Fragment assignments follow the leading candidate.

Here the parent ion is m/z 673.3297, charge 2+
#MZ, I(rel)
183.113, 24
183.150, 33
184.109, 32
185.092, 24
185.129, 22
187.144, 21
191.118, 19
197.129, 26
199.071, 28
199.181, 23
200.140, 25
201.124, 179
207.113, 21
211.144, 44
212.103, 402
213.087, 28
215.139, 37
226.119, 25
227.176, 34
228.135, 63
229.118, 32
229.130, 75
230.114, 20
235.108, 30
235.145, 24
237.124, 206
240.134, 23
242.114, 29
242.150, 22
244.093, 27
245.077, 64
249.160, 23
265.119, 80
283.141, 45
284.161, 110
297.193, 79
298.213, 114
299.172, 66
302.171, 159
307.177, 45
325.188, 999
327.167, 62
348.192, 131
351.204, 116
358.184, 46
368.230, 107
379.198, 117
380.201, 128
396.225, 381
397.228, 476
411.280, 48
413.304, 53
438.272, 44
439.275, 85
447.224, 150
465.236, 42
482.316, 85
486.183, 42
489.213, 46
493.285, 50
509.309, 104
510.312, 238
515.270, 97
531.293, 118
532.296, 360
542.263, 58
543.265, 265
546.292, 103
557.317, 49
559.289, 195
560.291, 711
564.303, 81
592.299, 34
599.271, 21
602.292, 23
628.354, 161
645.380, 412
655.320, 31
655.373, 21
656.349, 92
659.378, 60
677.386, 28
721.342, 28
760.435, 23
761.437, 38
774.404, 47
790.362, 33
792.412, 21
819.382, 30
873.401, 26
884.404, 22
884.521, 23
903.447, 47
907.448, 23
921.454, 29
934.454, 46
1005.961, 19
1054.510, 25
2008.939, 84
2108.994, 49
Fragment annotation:
183.113,b2-H2O
201.124,b2
237.124,y2
284.161,b3-H2O
302.171,b3
447.224,b4-H2O
465.236,b4
546.292,b5-H2O
564.303,b5
659.378,b6-H2O
677.386,b6
774.404,b7-H2O
792.412,b7
903.447,b8-H2O
921.454,b8
Proposed sequence: SLTYVLDESTAF, probability 90%
Monoisotopic mass: 1344.6449 Da; Precursor error: -0.0 ppm; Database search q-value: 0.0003; Protein match: Coatomer subunit gamma (SEC21, P32074); Protein positions: 124-135; Protein's organism: Saccharomyces cerevisiae

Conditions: Species sampled: Saccharomyces cerevisiae. The protease here was trypsin. The instrument used was Orbitrap Fusion Lumos. Fragment m/z values are singly charged equivalents where a charge could be assigned, and as recorded otherwise.